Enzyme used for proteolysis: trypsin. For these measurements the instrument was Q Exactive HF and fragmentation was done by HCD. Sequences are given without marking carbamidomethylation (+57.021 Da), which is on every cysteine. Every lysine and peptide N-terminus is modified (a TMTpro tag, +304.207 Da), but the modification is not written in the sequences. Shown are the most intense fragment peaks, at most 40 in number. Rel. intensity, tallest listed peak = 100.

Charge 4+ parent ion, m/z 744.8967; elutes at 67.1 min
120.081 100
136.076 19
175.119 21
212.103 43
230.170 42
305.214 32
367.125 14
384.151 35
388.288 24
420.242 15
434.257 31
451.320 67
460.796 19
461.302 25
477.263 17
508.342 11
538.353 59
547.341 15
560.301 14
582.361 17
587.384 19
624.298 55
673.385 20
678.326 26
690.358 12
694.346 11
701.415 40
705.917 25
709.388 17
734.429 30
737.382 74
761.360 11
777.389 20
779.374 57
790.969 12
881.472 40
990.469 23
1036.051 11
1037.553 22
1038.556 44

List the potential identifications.
DGM[Oxidation]LPNGDFELGPKPSDMK
Confidence in the match: 99%

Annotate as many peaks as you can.
120.08 [imm. F]; 305.21 [cleaved tag]; 384.15 [int(PNGD)]; 420.24 [b1]; 451.32 [y1]; 477.26 [b2]; 560.30 [b3-CH4SO]; 582.36 [y2]; 587.38 [int(GPK)]; 624.30 [b3]; 673.39 [b4-CH4SO]; 705.92 [y7^2+]; 709.39 [a4]; 734.43 [y8^2+]; 737.38 [b4]; 790.97 [y9^2+]; 881.47 [y5]

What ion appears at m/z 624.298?
m/z 624.298, ion b3, the first 3 residues (DGM), charge 1+.

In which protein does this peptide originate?
Protein DUF642 L-GALACTONO-1,4-LACTONE-RESPONSIVE GENE 2 (DGR2, Q94F20), residues 28 to 46 (other genes whose proteins hold it: 2).